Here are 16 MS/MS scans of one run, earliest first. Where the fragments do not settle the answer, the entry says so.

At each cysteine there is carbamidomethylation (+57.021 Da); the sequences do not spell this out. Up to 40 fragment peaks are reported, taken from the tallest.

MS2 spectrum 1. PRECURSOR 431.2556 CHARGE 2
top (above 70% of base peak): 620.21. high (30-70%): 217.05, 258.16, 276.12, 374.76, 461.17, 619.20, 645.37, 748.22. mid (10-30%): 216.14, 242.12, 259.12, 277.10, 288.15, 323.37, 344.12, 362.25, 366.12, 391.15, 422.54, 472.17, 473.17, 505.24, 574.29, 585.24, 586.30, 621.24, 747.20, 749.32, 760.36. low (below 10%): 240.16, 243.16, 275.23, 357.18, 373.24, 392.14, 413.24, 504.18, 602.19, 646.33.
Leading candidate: TDALVSKK
Estimated probability: 99%
Competing matches: none
Explained peaks: b2 at 217.05, y2 at 275.23, b3 at 288.15, y6^2 at 323.37, y3-18 at 344.12, y3 at 362.25, precursor-18^2 at 422.54, y4 at 461.17, y5 at 574.29, y6 at 645.37, y6 M+1 at 646.33, y7 at 760.36

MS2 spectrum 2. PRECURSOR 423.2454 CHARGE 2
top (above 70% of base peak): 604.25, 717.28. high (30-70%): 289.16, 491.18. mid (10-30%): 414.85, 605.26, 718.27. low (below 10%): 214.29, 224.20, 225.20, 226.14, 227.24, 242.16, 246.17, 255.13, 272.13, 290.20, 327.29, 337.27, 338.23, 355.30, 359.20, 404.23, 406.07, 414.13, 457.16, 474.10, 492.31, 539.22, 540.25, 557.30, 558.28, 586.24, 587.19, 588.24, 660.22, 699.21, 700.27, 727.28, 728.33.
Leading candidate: KLISDNR
Estimated probability: 99%
Competing matches: none
Explained peaks: a2 at 214.29, b2-18 at 224.20, b2-17 at 225.20, b2 at 242.16, y2-17 at 272.13, y2 at 289.16, a3 at 327.29, b3-18 at 337.27, b3 at 355.30, y3 at 404.23, y4-17 at 474.10, y4 at 491.18, y4 M+1 at 492.31, b5-17 at 540.25, b5 at 557.30, b5 M+1 at 558.28, y5-18 at 586.24, y5-17 at 587.19, y5-17 M+1 at 588.24, y5 at 604.25, y5 M+1 at 605.26, y6-17 at 700.27, y6 at 717.28, y6 M+1 at 718.27

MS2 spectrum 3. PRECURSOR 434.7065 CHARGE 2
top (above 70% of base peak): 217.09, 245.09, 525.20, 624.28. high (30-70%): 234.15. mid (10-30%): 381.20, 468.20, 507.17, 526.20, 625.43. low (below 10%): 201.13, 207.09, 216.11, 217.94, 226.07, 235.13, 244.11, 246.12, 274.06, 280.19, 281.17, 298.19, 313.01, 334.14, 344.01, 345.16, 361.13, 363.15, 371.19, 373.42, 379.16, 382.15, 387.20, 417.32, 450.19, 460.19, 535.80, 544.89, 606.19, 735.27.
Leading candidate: DEVGSFSK
Estimated probability: 99%
Competing matches: none
Explained peaks: y2-18 at 216.11, a2 at 217.09, y2 at 234.15, b2 at 245.09, y3-18 at 363.15, y3 at 381.20, y3 M+1 at 382.15, y4-18 at 450.19, a5 at 460.19, y4 at 468.20, y5-18 at 507.17, y5 at 525.20, y5 M+1 at 526.20, y6 at 624.28, y6 M+1 at 625.43, y7-18 at 735.27

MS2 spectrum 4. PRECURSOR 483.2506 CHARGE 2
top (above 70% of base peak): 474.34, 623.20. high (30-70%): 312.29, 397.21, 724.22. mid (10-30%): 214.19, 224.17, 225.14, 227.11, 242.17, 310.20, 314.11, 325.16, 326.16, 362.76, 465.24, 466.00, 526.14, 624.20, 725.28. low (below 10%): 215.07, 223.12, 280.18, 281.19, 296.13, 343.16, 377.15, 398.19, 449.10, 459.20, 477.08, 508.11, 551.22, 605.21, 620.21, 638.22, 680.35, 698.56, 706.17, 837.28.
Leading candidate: QLTPESYK
Estimated probability: 99%
Competing matches: none
Explained peaks: a2 at 214.19, b2-18 at 224.17, b2 at 242.17, y2 at 310.20, y5^2 at 312.29, b3-18 at 325.16, b3-17 at 326.16, b3 at 343.16, y6^2 at 362.76, y3 at 397.21, y3 M+1 at 398.19, precursor-18^2 at 474.34, y4-18 at 508.11, y4 at 526.14, b5-18 at 551.22, y5-18 at 605.21, y5 at 623.20, y5 M+1 at 624.20, b6-18 at 638.22, y6-18 at 706.17, y6 at 724.22, y6 M+1 at 725.28, y7 at 837.28

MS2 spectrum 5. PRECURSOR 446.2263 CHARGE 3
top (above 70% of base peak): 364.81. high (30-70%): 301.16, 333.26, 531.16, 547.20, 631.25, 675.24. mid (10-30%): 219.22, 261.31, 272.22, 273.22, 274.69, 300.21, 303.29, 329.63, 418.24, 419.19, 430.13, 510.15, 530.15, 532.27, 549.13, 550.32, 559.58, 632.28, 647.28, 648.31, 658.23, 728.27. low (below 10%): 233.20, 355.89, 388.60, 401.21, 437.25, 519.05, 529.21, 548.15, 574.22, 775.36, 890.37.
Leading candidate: HYFTLQEDRK
Estimated probability: 99%
Competing matches: none
Explained peaks: b2 at 301.16, y2 at 303.29, y3-17 at 401.21, y3 at 418.24, b3-18 at 430.13, y8^2 at 519.05, y4-18 at 529.21, y4-17 at 530.15, b4-18 at 531.16, b4-18 M+1 at 532.27, y4 at 547.20, y4 M+1 at 548.15, b4 at 549.13, b4 M+1 at 550.32, y5 at 675.24

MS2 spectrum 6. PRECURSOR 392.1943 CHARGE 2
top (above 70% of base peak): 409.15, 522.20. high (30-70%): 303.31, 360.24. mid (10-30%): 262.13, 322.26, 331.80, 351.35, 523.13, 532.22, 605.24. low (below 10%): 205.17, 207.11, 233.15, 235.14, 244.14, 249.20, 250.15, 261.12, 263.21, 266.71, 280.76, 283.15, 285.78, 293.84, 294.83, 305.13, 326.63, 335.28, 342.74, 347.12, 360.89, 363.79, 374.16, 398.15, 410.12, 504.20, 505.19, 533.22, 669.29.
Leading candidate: GGM(ox)LSFR
Estimated probability: 99%
Competing matches: none
Explained peaks: b3-18 at 244.14, b3 at 262.13, y2-17 at 305.13, y2 at 322.26, y5^2 at 335.28, y3 at 409.15, y3 M+1 at 410.12, y4-18 at 504.20, y4 at 522.20, y4 M+1 at 523.13, y5 at 669.29

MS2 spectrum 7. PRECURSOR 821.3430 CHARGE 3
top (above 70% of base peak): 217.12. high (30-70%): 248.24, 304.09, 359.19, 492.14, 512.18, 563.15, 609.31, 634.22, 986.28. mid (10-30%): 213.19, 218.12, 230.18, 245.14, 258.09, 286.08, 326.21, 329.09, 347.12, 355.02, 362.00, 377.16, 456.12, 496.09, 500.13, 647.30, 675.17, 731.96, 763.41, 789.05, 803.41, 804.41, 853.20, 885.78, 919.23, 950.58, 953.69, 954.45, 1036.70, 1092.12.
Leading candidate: TDSSTAMQDMREEAM(ox)QAADETK
Estimated probability: 70%
Competing matches: TDSSTAMQDM(ox)REEAMQAADETK (25%)
Too few site-determining ions to place the modification firmly.
Explained peaks under the best match: b2 at 217.12, y2-18 at 230.18, y2 at 248.24, b3-18 at 286.08, b3 at 304.09, y3 at 377.16, y4 or b5 at 492.14, b6 or y5 at 563.15, y6 at 634.22, y13^2 at 763.41, b9-18 at 919.23, y16^2 or b17^2 at 950.58, y17^2 or b18^2 at 986.28, y18^2 at 1036.70

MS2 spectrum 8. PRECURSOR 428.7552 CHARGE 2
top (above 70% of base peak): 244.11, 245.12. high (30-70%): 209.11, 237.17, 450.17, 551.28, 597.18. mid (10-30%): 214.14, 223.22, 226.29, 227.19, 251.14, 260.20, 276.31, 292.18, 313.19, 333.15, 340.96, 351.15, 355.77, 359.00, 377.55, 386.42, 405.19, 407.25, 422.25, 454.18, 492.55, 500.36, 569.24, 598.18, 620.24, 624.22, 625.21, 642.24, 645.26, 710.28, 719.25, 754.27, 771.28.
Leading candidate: HVNVFLK
Estimated probability: 99%
Competing matches: none
Explained peaks: a2 at 209.11, b2 at 237.17, y2 at 260.20, b3-18 at 333.15, b3 at 351.15, y3 at 407.25, b4 at 450.17, b5 at 597.18, b5 M+1 at 598.18, y5 at 620.24, b6 at 710.28, y6 at 719.25

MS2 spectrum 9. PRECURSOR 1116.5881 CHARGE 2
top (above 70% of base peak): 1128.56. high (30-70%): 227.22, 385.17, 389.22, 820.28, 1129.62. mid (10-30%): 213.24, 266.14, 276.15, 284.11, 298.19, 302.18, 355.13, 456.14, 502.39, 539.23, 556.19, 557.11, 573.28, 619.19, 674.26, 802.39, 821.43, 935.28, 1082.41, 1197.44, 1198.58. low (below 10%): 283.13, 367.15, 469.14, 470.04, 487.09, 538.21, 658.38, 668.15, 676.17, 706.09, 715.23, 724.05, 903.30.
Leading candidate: ILYGTQGGEGQPQTQTAIITR
Estimated probability: 99%
Competing matches: none
Explained peaks: b2 at 227.22, y2 at 276.15, y3 at 389.22, y4 at 502.39, y5 at 573.28, b6-18 at 658.38, y6 at 674.26, b6 at 676.17, b7-18 at 715.23, y7 at 802.39, y8 at 903.30, y10 at 1128.56, y10 M+1 at 1129.62

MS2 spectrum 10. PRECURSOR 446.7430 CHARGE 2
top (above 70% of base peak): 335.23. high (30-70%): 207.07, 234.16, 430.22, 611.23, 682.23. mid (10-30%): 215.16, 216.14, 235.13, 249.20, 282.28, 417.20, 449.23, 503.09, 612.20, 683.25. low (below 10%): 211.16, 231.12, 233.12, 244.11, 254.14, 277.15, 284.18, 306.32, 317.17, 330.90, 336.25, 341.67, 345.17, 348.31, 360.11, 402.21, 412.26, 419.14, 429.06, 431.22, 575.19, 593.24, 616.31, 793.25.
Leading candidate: (pyro)-QVAYLTSK
Estimated probability: 99%
Competing matches: none
Explained peaks: b2 at 211.16, y2 at 234.16, a3 at 254.14, b3 at 282.28, y5^2 at 306.32, y3-18 at 317.17, y3 at 335.23, y6^2 at 341.67, a4 at 417.20, y5-18 at 593.24, y5 at 611.23, y5 M+1 at 612.20, y6 at 682.23, y6 M+1 at 683.25

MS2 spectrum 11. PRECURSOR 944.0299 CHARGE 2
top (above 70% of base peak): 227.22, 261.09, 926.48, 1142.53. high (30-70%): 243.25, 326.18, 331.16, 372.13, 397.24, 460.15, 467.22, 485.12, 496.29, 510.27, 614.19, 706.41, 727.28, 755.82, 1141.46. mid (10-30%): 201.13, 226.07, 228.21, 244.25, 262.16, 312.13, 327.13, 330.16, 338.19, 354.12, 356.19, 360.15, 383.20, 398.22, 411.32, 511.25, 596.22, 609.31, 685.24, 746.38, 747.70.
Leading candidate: ILVLAVHPHMETSVVNK
Estimated probability: 90%
Competing matches: none
Explained peaks: b2 at 227.22, y2 at 261.09, b3 at 326.18, y3 at 360.15, a4 at 411.32, b5 at 510.27, b6 at 609.31, b7 at 746.38, y10 at 1141.46

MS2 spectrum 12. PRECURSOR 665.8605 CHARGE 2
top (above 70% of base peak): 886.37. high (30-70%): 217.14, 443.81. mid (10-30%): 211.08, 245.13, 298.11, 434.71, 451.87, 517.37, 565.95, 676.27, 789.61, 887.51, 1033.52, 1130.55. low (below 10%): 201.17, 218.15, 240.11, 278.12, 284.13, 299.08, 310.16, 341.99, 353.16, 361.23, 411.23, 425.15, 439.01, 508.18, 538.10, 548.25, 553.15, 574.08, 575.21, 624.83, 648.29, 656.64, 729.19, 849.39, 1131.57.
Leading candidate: SLPFPLTNAQSR
Estimated probability: 99%
Competing matches: none
Explained peaks: b2 at 201.17, y2-17 at 245.13, b3 at 298.11, y8-18^2 at 434.71, y8^2 at 443.81, y9-18^2 at 508.18, y9^2 at 517.37, y10^2 at 565.95, y5 at 575.21, y6 at 676.27, y8 at 886.37, y8 M+1 at 887.51, y9 at 1033.52, y10 at 1130.55, y10 M+1 at 1131.57

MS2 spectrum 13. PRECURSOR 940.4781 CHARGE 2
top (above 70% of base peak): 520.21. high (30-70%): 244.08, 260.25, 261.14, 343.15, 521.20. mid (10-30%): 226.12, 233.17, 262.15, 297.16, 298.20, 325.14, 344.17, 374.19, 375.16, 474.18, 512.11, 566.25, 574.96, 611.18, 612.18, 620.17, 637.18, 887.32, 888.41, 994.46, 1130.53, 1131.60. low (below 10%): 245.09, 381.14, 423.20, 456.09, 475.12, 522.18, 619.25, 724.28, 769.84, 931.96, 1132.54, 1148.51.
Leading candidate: ENVMYIHCTLVPYIK
Estimated probability: 99%
Competing matches: none
Explained peaks: b2-18 at 226.12, b2 at 244.08, y2 at 260.25, b3-18 at 325.14, b3 at 343.15, y3 at 423.20, b4-18 at 456.09, b4 at 474.18, y4 at 520.21, y4 M+1 at 521.20, b5-18 or y5 at 619.25, b5-17 at 620.17, b5 at 637.18, y12^2 at 769.84, b7 at 887.32, y9 at 1130.53, b9 at 1148.51

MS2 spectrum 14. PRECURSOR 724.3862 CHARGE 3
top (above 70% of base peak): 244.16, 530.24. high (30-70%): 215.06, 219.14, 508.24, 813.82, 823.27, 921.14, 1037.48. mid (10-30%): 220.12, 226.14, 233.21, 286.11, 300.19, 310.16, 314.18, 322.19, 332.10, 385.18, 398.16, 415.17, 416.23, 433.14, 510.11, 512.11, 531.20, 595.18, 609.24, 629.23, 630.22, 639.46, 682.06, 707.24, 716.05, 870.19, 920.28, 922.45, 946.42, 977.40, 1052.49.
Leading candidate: AFITIANYFNHHIVPTQGK
Estimated probability: 99%
Competing matches: none
Explained peaks: b2 at 219.14, b3-18 or y3-18 at 314.18, y3 or b3 at 332.10, b4-18 or y4-18 at 415.17, y4 or b4 at 433.14, y5-18 or b9-18^2 at 512.11, y5 at 530.24, y5 M+1 at 531.20, y6 at 629.23, y11^2 at 639.46, y14^2 at 813.82, y15^2 or b15^2 at 870.19, y16^2 or b16^2 at 920.28, y17^2 at 977.40

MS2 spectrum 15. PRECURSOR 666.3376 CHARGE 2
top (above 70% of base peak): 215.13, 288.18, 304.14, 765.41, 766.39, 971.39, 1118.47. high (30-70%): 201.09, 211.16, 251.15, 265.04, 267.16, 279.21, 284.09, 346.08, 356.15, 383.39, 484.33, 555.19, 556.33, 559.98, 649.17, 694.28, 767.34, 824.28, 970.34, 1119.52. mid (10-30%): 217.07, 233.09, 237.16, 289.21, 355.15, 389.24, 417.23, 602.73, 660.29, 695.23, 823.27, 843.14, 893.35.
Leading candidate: TLFFEYQDIR
Estimated probability: 90%
Competing matches: none
Explained peaks: b2 at 215.13, y2 at 288.18, y5 at 694.28, y6 at 823.27, y7 at 970.34

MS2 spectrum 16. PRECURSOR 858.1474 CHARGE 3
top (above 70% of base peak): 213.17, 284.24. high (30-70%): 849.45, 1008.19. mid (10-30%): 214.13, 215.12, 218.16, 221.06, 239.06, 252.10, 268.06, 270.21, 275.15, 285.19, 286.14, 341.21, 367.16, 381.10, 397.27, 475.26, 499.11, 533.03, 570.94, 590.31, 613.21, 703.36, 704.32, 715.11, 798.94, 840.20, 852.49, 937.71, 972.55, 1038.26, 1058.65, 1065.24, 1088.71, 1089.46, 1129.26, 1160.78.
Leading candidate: RAAREEGILGGISSGAAIYAALQVAK
Estimated probability: 60%
Competing matches: none
Explained peaks: y2 at 218.16, b9^2 at 499.11, b18^3 at 570.94, b17^2 at 798.94, precursor-18^3 at 852.49, b20^2 at 972.55, b21^2 at 1008.19

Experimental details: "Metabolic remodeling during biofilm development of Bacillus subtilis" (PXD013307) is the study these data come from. Sample species: Bacillus subtilis subsp. subtilis NCIB 3610 = ATCC 6051 = DSM 10. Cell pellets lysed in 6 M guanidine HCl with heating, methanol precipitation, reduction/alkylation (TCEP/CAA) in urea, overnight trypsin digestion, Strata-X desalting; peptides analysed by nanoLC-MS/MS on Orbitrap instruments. Sample details: strain: NCIB 3610; material: pellicle biofilm cells; time: 28 h. Cleavage enzyme: trypsin. Fragmented by HCD. The fragment scans are low resolution (about ±0.5 m/z).